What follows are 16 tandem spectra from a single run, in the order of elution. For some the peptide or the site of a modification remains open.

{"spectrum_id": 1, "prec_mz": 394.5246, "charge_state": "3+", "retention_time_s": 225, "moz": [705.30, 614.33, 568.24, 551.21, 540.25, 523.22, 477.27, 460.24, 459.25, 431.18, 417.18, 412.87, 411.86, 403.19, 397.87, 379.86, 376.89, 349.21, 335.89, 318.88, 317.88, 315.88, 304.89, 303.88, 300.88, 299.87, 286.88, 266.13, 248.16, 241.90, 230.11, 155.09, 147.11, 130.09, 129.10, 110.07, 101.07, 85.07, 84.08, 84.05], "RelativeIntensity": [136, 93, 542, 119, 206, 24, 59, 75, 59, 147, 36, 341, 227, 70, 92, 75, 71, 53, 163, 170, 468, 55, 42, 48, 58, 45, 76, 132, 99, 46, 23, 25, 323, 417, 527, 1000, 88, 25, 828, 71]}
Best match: RC[Carbamidomethyl]NHHQTTK
Est. probability: 99%
Could also be: none
Chemical formula: C46H76N20O15S; Taxon: Homo sapiens; Observed mass: 1180.552 Da; Order taken from the database: R1-N3
Peak annotations: 147.11 (y1); 248.16 (y2); 349.21 (y3); 477.27 (y4); 614.33 (y5); 431.18 (b3); 568.24 (b4); 705.30 (b5); 417.18 (b6 2+); 129.10 (y1-H2O); 130.09 (y1-NH3); 459.25 (y4-H2O); 460.24 (y4-NH3); 551.21 (b4-NH3); 403.19 (a3); 540.25 (a4); 230.11 (int QT); 266.13 (int HQ); 84.05 (immonium Q-NH3); 84.08 (immonium K-NH3); 101.07 (immonium Q); 110.07 (immonium H)

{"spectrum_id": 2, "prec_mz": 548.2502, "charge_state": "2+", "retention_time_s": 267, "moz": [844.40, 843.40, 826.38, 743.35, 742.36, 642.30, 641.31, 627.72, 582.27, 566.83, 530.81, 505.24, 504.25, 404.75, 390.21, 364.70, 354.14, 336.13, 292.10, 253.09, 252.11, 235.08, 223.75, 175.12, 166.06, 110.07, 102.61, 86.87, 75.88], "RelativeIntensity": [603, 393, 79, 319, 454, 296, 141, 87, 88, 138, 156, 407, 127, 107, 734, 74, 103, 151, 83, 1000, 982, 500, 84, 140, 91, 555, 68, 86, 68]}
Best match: N[Deamidated]HTTHNQSR
Est. probability: 75%
Could also be: NHTTHN[Deamidated]QSR 20%
Taxon: Homo sapiens; Observed mass: 1094.486 Da
Peak annotations (top candidate): 175.12 (y1); 390.21 (y3); 504.25 (y4); 641.31 (y5); 742.36 (y6); 843.40 (y7); 253.09 (b2); 354.14 (b3); 826.38 (y7-NH3); 235.08 (b2-H2O); 336.13 (b3-H2O); 252.11 (int HN); 110.07 (immonium H)

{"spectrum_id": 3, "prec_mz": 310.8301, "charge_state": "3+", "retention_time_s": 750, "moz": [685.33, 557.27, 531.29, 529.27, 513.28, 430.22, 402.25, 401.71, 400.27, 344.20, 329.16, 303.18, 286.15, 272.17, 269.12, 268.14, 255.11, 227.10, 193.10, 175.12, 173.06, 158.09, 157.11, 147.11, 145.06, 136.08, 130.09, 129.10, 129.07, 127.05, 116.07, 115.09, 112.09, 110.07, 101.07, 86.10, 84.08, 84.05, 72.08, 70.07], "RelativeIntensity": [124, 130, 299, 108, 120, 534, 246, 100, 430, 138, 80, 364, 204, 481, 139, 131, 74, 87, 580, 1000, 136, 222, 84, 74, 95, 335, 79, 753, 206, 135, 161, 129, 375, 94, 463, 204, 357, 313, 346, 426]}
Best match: AGDREVQR
Est. probability: 99%
Could also be: none
Chemical formula: C36H63N15O14; Taxon: Homo sapiens; Observed mass: 929.468 Da; Order taken from the database: none
Peak annotations: 175.12 (y1); 303.18 (y2); 402.25 (y3); 531.29 (y4); 344.20 (y5 2+); 401.71 (y6 2+); 268.14 (y6 3+); 430.22 (y7 2+); 129.07 (b2); 157.11 (y1-H2O); 158.09 (y1-NH3); 286.15 (y2-NH3); 513.28 (y4-H2O); 101.07 (a2); 145.06 (int GD-CO); 173.06 (int GD); 329.16 (int GDR); 72.08 (immonium V); 84.05 (immonium E-H2O); 112.09 (immonium R-NH3)

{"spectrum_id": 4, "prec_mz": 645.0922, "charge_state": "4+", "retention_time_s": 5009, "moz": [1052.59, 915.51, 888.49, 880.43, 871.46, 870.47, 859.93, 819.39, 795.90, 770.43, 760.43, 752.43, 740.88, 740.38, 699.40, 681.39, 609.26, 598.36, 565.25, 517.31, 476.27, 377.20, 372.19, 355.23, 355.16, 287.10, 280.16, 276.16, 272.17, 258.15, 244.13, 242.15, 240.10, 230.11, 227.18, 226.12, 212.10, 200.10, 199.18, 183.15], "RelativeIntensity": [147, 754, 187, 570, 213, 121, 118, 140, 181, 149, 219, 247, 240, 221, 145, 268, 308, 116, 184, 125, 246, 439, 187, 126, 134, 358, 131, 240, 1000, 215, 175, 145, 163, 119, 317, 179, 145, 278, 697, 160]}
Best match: LLQTAATAAQQGGQANHPTAAVVTEK with an M+1 precursor
Est. probability: 90%
Could also be: none
Chemical formula: C109H182N34O38; Taxon: Homo sapiens; Observed mass: 2576.340 Da (M+1 peak); Order taken from the database: T4-A6, A9-Q11, G12-H17, P18-V22, E25-K26
Peak annotations: 276.16 (y2); 377.20 (y3); 476.27 (y4); 915.51 (y9); 740.38 (y15 2+); 227.18 (b2); 355.23 (b3); 598.36 (b6); 699.40 (b7); 770.43 (b8); 258.15 (y2-H2O); 795.90 (y16-NH3 2+); 859.93 (y17-NH3 2+); 681.39 (b7-H2O); 752.43 (b8-H2O); 199.18 (a2); 200.10 (int AQ); 212.10 (int QT-H2O); 226.12 (int TAA-H2O); 230.11 (int QT); 242.15 (int LQ); 244.13 (int TAA); 372.19 (int QTAA); 740.88 (y15 2+ M+1)

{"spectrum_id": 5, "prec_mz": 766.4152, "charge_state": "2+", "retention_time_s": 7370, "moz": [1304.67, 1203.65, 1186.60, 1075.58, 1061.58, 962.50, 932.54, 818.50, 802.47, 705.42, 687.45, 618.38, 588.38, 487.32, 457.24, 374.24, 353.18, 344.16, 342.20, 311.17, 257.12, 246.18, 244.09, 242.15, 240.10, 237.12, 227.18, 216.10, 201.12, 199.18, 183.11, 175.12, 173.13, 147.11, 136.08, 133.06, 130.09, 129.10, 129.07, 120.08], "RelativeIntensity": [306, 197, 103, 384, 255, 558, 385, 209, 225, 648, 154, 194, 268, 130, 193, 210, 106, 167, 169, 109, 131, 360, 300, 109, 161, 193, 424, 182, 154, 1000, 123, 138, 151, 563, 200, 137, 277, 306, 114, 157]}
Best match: ILDQ[Deamidated]ENLSSTALVK
Est. probability: 60%
Could also be: ILDQENLSSTALVK with an M+1 precursor 40%
Taxon: Homo sapiens; Observed mass: 1530.816 Da
Peak annotations (top candidate): 147.11 (y1); 246.18 (y2); 618.38 (y6); 705.42 (y7); 818.50 (y8); 932.54 (y9); 1061.58 (y10); 227.18 (b2); 342.20 (b3); 129.10 (y1-H2O); 130.09 (y1-NH3); 199.18 (a2); 216.10 (int EN-CO); 244.09 (int EN)
Apparently also in the isolation window: LSQQLC[Carbamidomethyl]DVTLQVK [z=2] - 201.12 (b2); 374.24 (y3); 457.24 (b4); 487.32 (y4); 802.47 (y7); 962.50 (y8); 1075.58 (y9)

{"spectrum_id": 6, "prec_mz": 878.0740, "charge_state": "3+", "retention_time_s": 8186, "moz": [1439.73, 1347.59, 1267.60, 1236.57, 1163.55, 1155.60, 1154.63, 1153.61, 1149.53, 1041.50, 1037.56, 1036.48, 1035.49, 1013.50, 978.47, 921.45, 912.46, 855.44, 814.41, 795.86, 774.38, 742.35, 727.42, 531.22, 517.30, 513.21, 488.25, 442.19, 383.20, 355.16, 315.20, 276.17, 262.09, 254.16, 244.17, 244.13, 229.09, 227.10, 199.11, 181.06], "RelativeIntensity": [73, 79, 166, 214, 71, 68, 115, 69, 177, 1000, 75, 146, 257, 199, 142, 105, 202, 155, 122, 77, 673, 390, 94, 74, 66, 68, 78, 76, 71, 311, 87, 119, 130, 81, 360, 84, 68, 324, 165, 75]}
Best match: PREPFDLGEPEQSNGGFPC[Carbamidomethyl]TTAPK with an M+1 precursor
Est. probability: 75%
Could also be: PREPFDLGEPEQ[Deamidated]SNGGFPC[Carbamidomethyl]TTAPK 10%
Taxon: Homo sapiens; Observed mass: 2631.200 Da (M+1 peak)
Peak annotations (top candidate): 244.17 (y2); 315.20 (y3); 517.30 (y5); 774.38 (y7); 921.45 (y8); 978.47 (y9); 1035.49 (y10); 1149.53 (y11); 1236.57 (y12); 795.86 (y15 2+); 254.16 (b2); 383.20 (b3); 742.35 (b6); 855.44 (b7); 912.46 (b8); 1041.50 (b9); 1267.60 (b11); 1013.50 (a9); 199.11 (int EP-CO); 227.10 (int EP); 229.09 (int NGG); 262.09 (int C[Carbamidomethyl]T); 355.16 (int PEQ); 531.22 (int PC[Carbamidomethyl]TTA)

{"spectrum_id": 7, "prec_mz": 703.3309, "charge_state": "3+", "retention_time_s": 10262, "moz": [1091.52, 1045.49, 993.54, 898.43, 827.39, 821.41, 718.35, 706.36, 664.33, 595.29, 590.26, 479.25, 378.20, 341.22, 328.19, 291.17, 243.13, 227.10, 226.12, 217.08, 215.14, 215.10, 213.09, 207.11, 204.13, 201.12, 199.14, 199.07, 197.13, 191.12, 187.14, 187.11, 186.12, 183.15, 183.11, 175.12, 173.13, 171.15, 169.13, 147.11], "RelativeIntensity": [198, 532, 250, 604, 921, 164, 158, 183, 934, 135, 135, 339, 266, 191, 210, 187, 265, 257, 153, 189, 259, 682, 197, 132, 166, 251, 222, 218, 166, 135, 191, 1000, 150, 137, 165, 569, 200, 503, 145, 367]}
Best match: DVLEGYN[Deamidated]GTIFAYGQTSSGK
Est. probability: 98%
Could also be: none
Chemical formula: C93H138N22O34; Observed mass: 2106.971 Da; Order taken from the database: D1-V2, E4-I10, G14-Q15
Peak annotations: 147.11 (y1); 204.13 (y2); 291.17 (y3); 378.20 (y4); 479.25 (y5); 664.33 (y7); 827.39 (y8); 898.43 (y9); 1045.49 (y10); 215.10 (b2); 328.19 (b3); 186.12 (y2-H2O); 187.11 (a2); 187.14 (int TI-CO); 197.13 (int TI-H2O); 215.14 (int TI); 243.13 (int LE)

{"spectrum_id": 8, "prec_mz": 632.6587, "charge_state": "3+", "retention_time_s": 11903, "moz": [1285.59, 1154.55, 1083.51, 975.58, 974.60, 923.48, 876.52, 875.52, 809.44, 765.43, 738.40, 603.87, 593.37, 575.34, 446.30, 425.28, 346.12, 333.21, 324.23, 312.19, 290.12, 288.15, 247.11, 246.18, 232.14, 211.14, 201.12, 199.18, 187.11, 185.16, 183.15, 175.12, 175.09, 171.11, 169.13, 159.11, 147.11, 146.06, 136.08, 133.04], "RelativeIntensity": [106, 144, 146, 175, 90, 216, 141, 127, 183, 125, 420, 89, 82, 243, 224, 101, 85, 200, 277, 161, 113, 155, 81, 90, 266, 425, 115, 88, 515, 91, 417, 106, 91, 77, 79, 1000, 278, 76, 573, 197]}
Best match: SVTPLLMAC[Carbamidomethyl]NAYELSVK
Est. probability: 99%
Could also be: none
Chemical formula: C83H138N20O26S2; Taxon: Homo sapiens; Observed mass: 1894.954 Da; Order taken from the database: S1-V2, P4-L6
Peak annotations: 147.11 (y1); 246.18 (y2); 333.21 (y3); 446.30 (y4); 575.34 (y5); 738.40 (y6); 809.44 (y7); 923.48 (y8); 1083.51 (y9); 1154.55 (y10); 1285.59 (y11); 187.11 (b2); 288.15 (b3); 159.11 (a2); 183.15 (int PL-CO); 201.12 (int VT); 211.14 (int PL); 312.19 (int TPL); 324.23 (int PLL); 346.12 (int AC[Carbamidomethyl]N); 425.28 (int TPLL); 133.04 (immonium C(cam)); 136.08 (immonium Y)

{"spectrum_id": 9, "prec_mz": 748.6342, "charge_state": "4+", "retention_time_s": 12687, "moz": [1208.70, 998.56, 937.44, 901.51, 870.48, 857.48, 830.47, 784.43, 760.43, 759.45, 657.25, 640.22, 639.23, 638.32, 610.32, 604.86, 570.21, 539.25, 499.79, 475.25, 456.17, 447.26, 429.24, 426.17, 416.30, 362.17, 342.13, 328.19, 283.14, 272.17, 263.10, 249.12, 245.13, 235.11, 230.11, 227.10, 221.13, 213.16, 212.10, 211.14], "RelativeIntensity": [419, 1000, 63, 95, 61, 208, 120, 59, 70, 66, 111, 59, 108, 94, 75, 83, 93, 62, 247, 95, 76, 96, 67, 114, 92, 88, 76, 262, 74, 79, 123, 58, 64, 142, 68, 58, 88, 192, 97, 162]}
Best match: IVDFYPEDNNSLQTFPIPAAEVDRLK
Est. probability: 90%
Could also be: none
Chemical formula: C136H207N33O43; Taxon: Homo sapiens; Observed mass: 2990.508 Da; Order taken from the database: I1-V2, P6-F15, P16-I17, A20-D23, R24-K26
Peak annotations: 416.30 (y3); 830.47 (y7); 901.51 (y8); 998.56 (y9); 499.79 (y9 2+); 1208.70 (y11); 604.86 (y11 2+); 213.16 (b2); 328.19 (b3); 475.25 (b4); 638.32 (b5); 784.43 (y14-NH3 2+); 447.26 (a4); 610.32 (a5); 211.14 (int PI); 212.10 (int QT-H2O); 221.13 (int TF-CO); 227.10 (int PE); 230.11 (int QT); 235.11 (int DF-CO); 245.13 (int FP); 249.12 (int TF); 263.10 (int DF); 342.13 (int PED); 362.17 (int VDF); 426.17 (int DFY); 456.17 (int PEDN); 570.21 (int PEDNN); 657.25 (int PEDNNS)

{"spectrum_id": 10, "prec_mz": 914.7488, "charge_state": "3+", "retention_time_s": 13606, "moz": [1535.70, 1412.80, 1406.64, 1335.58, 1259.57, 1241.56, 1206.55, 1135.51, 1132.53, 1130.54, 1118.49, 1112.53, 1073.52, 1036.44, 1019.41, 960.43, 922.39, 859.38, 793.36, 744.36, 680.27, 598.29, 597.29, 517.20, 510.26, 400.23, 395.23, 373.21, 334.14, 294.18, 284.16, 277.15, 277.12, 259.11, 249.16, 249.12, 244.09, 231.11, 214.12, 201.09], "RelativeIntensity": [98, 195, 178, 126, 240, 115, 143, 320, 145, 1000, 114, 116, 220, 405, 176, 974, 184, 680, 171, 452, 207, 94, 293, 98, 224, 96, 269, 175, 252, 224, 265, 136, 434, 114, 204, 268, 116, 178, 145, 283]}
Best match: IYNC[Carbamidomethyl]ELENVAEFEGLTDFSDTFK with an M+1 precursor
Est. probability: 90%
Could also be: none
Chemical formula: C122H177N27O43S; Taxon: Homo sapiens; Observed mass: 2741.225 Da (M+1 peak); Order taken from the database: I1-Y2, N3-E5, F22-K23
Peak annotations: 294.18 (y2); 395.23 (y3); 510.26 (y4); 597.29 (y5); 744.36 (y6); 859.38 (y7); 960.43 (y8); 1073.52 (y9); 1130.54 (y10); 1259.57 (y11); 1406.64 (y12); 1535.70 (y13); 277.15 (b2); 680.27 (b5); 793.36 (b6); 922.39 (b7); 1036.44 (b8); 1135.51 (b9); 1206.55 (b10); 1335.58 (b11); 1112.53 (y10-H2O); 1241.56 (y11-H2O); 1019.41 (b8-NH3); 1118.49 (b9-NH3); 249.16 (a2); 201.09 (int AE); 214.12 (int NV); 231.11 (int TF-H2O); 244.09 (int EN); 249.12 (int TF); 259.11 (int EF-H2O); 277.12 (int EF); 334.14 (int FEG)

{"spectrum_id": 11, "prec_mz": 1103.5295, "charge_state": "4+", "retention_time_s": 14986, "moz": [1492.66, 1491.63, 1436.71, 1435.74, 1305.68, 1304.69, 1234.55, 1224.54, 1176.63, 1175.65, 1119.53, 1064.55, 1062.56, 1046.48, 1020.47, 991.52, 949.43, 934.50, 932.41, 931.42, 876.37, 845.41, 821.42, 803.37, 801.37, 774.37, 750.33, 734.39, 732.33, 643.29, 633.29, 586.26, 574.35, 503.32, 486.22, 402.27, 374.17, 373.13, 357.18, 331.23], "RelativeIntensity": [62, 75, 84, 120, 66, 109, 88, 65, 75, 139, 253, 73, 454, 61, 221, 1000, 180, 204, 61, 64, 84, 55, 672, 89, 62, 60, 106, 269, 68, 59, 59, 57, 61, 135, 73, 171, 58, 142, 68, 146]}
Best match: YLSQEEAQAVDQELFNEYQFSVDQLMELAGLSC[Carbamidomethyl]ATAIAK with an M+1 precursor
Est. probability: 85%
Could also be: none
Chemical formula: C193H297N47O67S2; Taxon: Homo sapiens; Observed mass: 4410.089 Da (M+1 peak); Order taken from the database: Y1-E6, A7-Q8, Q12-L25, I37-K39
Peak annotations: 331.23 (y3); 402.27 (y4); 503.32 (y5); 574.35 (y6); 734.39 (y7); 821.42 (y8); 934.50 (y9); 991.52 (y10); 1062.56 (y11); 1175.65 (y12); 1304.69 (y13); 1435.74 (y14); 750.33 (b6); 949.43 (b8); 1020.47 (b9); 1119.53 (b10); 1234.55 (b11); 732.33 (b6-H2O); 803.37 (b7-H2O); 931.42 (b8-H2O); 932.41 (b8-NH3); 357.18 (int DQL); 373.13 (int DQE); 374.17 (int LME); 486.22 (int DQEL)

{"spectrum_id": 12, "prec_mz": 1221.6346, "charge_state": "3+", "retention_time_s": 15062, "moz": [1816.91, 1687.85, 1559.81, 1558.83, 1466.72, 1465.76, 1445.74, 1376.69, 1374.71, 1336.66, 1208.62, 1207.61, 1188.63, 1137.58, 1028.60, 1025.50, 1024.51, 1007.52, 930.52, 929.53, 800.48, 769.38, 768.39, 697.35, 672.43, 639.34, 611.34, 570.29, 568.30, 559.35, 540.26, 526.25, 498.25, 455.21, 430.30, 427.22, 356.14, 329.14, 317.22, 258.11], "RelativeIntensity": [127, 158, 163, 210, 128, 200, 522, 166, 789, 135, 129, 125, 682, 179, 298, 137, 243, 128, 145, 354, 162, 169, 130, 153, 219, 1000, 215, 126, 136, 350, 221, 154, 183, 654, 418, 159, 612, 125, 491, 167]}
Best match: LAPEEVPLSAEAQAQQLAQELAWC[Carbamidomethyl]VEQLELGLK with an M+1 precursor
Est. probability: 80%
Could also be: LAPEEVPLSAEAQ[Deamidated]AQQLAQELAWC[Carbamidomethyl]VEQLELGLK 10%
Taxon: Homo sapiens; Observed mass: 3661.882 Da (M+1 peak)
Peak annotations (top candidate): 317.22 (y3); 430.30 (y4); 559.35 (y5); 672.43 (y6); 800.48 (y7); 929.53 (y8); 1028.60 (y9); 1188.63 (y10); 1374.71 (y11); 1445.74 (y12); 1558.83 (y13); 1687.85 (y14); 540.26 (b5); 639.34 (b6); 1007.52 (b10); 1207.61 (b12); 611.34 (a6); 258.11 (int QE); 329.14 (int EAQ); 356.14 (int PEE); 455.21 (int PEEV); 498.25 (int PLSAE); 1208.62 (b12 M+1)

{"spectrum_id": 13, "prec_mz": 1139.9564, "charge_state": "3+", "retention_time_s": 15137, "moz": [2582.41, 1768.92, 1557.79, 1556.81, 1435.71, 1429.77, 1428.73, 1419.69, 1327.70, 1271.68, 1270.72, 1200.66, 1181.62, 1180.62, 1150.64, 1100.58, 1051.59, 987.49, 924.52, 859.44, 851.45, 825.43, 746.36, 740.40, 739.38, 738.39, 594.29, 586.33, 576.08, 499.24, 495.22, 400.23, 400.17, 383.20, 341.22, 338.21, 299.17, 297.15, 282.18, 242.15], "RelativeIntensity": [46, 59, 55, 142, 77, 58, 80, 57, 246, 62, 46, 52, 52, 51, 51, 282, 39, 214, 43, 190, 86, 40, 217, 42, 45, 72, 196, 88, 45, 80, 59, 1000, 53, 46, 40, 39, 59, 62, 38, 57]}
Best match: LGQEAPAALSELLQQVVLQTGAVLQLC[Carbamidomethyl]SVPGAR with an M+1 precursor
Est. probability: 40%
Could also be: LGQEAPAALSELLQ[Deamidated]QVVLQTGAVLQLC[Carbamidomethyl]SVPGAR 25%; LGQEAPAALSELLQQ[Deamidated]VVLQTGAVLQLC[Carbamidomethyl]SVPGAR 20%
Taxon: Homo sapiens; Observed mass: 3416.847 Da (M+1 peak)
Peak annotations (top candidate): 400.23 (y4); 586.33 (y6); 746.36 (y7); 859.44 (y8); 987.49 (y9); 1100.58 (y10); 1327.70 (y13); 1428.73 (y14); 1556.81 (y15); 299.17 (b3); 499.24 (b5); 738.39 (b8); 851.45 (b9); 1180.62 (b12); 383.20 (y4-NH3); 1181.62 (y11-H2O); 242.15 (int LQ); 341.22 (int VLQ)

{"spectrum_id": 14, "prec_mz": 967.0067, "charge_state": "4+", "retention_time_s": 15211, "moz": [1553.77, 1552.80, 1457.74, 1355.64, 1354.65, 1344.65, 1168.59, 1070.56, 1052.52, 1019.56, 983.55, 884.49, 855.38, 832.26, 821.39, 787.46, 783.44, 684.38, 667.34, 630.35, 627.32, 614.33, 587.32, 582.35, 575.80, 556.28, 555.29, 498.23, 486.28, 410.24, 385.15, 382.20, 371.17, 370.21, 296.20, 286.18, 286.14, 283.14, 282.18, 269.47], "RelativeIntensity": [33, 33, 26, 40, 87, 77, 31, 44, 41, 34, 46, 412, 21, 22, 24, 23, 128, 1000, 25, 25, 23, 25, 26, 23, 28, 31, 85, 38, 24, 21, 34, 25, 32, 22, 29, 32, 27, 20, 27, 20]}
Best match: SPWLAGNELTVADVVLWSVLQQIGGC[Carbamidomethyl]SVTVPANVQR with an M+1 precursor
Est. probability: 30%
Could also be: SPWLAGNELTVADVVLWSVLQ[Deamidated]QIGGC[Carbamidomethyl]SVTVPANVQR 25%; SPWLAGNELTVADVVLWSVLQQ[Deamidated]IGGC[Carbamidomethyl]SVTVPANVQR 25%; SPWLAGN[Deamidated]ELTVADVVLWSVLQQIGGC[Carbamidomethyl]SVTVPANVQR 10%
Taxon: Homo sapiens; Observed mass: 3863.998 Da (M+1 peak)
Peak annotations (top candidate): 587.32 (y5); 684.38 (y6); 783.44 (y7); 884.49 (y8); 983.55 (y9); 1344.65 (y13); 1457.74 (y14); 371.17 (b3); 555.29 (b5); 855.38 (b8); 1168.59 (b11); 1354.65 (b13); 1552.80 (b15); 667.34 (y6-NH3); 1052.52 (b10-NH3); 283.14 (int PAN); 370.21 (int LQQ)

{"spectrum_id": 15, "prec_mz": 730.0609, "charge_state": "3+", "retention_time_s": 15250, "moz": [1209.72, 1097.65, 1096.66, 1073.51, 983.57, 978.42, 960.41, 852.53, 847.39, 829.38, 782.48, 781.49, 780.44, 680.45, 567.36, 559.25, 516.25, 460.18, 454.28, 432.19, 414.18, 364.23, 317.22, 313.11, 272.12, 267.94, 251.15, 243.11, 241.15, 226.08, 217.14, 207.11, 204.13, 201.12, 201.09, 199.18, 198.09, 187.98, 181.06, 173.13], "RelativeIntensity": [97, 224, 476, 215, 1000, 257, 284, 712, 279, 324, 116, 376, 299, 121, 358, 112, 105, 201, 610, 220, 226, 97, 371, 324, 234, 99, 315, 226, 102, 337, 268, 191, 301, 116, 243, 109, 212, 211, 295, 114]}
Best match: QNSFVAEAMLLMATILHLGK with an M+1 precursor
Est. probability: 90%
Could also be: none
Chemical formula: C98H163N25O27S2; Taxon: Homo sapiens; Observed mass: 2187.161 Da (M+1 peak); Order taken from the database: Q1-N2, S3-A8, G19-K20
Peak annotations: 204.13 (y2); 317.22 (y3); 454.28 (y4); 567.36 (y5); 680.45 (y6); 781.49 (y7); 852.53 (y8); 983.57 (y9); 1096.66 (y10); 1209.72 (y11); 243.11 (b2); 847.39 (b8); 978.42 (b9); 226.08 (b2-NH3); 313.11 (b3-NH3); 460.18 (b4-NH3); 559.25 (b5-NH3); 829.38 (b8-H2O); 960.41 (b9-H2O); 1073.51 (b10-H2O); 201.09 (int AE); 251.15 (int LH); 272.12 (int AEA); 364.23 (int ILH)

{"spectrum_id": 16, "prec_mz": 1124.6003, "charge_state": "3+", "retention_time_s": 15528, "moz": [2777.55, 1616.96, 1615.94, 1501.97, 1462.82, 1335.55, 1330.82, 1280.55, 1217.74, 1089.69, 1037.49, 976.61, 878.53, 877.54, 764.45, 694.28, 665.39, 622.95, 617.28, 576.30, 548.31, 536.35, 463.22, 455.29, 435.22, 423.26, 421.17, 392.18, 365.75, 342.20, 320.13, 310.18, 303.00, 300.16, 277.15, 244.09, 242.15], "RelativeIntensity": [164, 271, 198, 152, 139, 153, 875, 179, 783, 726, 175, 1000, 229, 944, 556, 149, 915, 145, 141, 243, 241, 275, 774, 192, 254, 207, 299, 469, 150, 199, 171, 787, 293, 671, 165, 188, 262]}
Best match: ALDYLSTC[Carbamidomethyl]IDQVQTFGDILQLVIVELIYK with an M+1 precursor
Est. probability: 85%
Could also be: none
Chemical formula: C155H248N34O47S; Taxon: Homo sapiens; Observed mass: 3370.779 Da (M+1 peak); Order taken from the database: A1-D3, S6-I9, D10-F15, G16-I18, Y28-K29
Peak annotations: 310.18 (y2); 423.26 (y3); 536.35 (y4); 665.39 (y5); 764.45 (y6); 877.54 (y7); 976.61 (y8); 1089.69 (y9); 1217.74 (y10); 1330.82 (y11); 1615.94 (y14); 300.16 (b3); 463.22 (b4); 576.30 (b5); 1037.49 (b9); 435.22 (a4); 548.31 (a5); 242.15 (int LQ); 244.09 (int DQ); 277.15 (int YL); 320.13 (int FGD); 342.20 (int DIL); 392.18 (int LDY); 421.17 (int TFGD); 455.29 (int IVEL)

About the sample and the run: The analysed material came from Homo sapiens. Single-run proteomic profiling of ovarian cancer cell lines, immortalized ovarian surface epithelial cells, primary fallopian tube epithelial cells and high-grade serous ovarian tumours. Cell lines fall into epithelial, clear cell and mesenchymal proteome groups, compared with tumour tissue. Sample conditions: material: cell line; strain: OVSAHO. Protein cleavage by trypsin. Fragmentation: HCD.